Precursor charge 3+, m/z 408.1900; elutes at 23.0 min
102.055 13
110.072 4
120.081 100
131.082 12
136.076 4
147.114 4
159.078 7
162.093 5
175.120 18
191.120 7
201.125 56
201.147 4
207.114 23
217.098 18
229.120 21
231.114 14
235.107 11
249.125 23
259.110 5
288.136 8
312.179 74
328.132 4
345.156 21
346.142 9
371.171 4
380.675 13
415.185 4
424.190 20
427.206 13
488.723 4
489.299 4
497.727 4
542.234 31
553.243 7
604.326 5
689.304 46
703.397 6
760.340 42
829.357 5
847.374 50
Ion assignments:
y1+ +R	175.120
y2+ +H	312.179
y3+ +D	427.206
y4+ +D	542.234
y5+ +F	689.304
y5++	345.156
y6+ +A	760.340
y6++	380.675
y7+ +S	847.374
y7++	424.190
y8++ +F	497.727
b2+ +VE	229.120
y7-H2O+	829.357
y7-H2O++	415.185
y8-H2O++	488.723
y9-H2O++	553.243
a2+	201.125
internal-SA-CO	131.082
internal-SA	159.078
internal-FS-CO	207.114
internal-FS-H2O	217.098
internal-FS	235.107
E immonium	102.055
H immonium	110.072
F immonium	120.081
Candidate: VEFSAFDDHR
Est. probability: 0.99
Elemental formula: C54H75N15O18
Calculated mass: 1221.5415 Da
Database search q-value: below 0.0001
Source protein: 3-phosphoshikimate 1-carboxyvinyltransferase (aroA, A0A4P6HQC4)
Position in protein: 391-400
Measured neutral mass: 1221.548 Da
Order not fixed by the main ion series: V1-E2

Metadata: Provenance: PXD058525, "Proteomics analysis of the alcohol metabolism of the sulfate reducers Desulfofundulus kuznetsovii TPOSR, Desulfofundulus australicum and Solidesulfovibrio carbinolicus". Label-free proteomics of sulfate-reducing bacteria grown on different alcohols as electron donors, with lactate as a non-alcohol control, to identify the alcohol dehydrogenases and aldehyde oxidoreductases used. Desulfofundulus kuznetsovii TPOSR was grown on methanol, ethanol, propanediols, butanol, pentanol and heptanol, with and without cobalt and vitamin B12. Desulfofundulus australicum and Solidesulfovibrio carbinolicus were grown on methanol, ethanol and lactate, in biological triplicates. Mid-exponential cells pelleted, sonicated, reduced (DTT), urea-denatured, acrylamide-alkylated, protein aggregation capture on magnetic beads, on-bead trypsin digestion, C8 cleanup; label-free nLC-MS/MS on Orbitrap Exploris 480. Protein digestion was performed with trypsin. Run on Orbitrap Exploris 480, fragmented with HCD.